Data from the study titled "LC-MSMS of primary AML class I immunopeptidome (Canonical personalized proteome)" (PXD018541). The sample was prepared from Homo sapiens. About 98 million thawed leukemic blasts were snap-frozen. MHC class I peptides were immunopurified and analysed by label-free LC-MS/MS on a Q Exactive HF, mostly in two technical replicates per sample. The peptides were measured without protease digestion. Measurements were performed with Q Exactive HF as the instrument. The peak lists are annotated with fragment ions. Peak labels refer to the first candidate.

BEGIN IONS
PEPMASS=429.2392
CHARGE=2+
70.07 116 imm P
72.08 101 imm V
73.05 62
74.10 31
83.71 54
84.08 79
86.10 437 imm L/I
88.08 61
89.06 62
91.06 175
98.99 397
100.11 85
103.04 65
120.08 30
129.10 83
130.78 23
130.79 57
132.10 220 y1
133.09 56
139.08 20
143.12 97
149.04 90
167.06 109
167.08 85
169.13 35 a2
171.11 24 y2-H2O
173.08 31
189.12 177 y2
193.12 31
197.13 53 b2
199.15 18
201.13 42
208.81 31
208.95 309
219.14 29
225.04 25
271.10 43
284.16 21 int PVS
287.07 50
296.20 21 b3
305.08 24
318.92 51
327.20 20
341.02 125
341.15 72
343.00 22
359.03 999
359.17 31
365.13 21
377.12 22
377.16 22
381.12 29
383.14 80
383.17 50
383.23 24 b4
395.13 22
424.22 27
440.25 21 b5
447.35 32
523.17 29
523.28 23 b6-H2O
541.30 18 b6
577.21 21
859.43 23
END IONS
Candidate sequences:
1) VPVSGTQGL, probability 99%
Modifications: none | Monoisotopic mass: 856.4654 Da | Precursor mass error: -1.8 ppm | Explained intensity: 24% | Cleavages seen: 7 of 8 | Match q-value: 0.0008